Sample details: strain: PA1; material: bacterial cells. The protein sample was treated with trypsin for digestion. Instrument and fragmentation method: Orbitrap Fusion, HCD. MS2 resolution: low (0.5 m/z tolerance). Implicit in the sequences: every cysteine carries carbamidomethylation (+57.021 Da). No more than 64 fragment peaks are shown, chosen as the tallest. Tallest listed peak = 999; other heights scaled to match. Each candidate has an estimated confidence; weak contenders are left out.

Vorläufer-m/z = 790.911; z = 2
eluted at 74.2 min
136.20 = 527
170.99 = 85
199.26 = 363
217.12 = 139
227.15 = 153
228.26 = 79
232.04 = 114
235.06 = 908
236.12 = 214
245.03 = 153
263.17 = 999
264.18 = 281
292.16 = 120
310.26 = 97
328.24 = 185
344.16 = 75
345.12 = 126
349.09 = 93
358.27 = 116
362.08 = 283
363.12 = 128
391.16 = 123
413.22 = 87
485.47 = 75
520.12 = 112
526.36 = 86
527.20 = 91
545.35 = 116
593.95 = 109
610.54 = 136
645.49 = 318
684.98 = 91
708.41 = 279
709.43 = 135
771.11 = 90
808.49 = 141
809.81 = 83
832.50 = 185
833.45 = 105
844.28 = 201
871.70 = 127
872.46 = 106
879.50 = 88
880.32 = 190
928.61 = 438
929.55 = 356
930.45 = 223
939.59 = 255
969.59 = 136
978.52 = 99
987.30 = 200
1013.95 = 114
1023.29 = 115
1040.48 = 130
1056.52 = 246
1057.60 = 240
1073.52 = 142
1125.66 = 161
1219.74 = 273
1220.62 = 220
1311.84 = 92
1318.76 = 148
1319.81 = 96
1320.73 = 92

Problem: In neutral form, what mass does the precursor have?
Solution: It comes to 1579.807 Da, via (m/z − 1.00728) × 2.

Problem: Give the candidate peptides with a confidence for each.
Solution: YVVYQGYYSLIGR
Estimated confidence: 99%
Close rivals: none found

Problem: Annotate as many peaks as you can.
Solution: {"y2": 232.04, "a2": 235.06, "b2-H2O": 245.03, "b2": 263.17, "y3-NH3": 328.24, "b3-H2O": 344.16, "y3": 345.12, "b3": 362.08, "y5": 545.35, "y10++": 610.54, "y6": 708.41, "y6 M+1": 709.43, "y7": 871.70, "y8": 928.61, "y9": 1056.52, "y10": 1219.74, "y10 M+1": 1220.62, "y11": 1318.76, "y11 M+1": 1319.81}

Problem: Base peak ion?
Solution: At m/z 263.17: b2, corresponding to the first 2 residues (YV), charge 1+.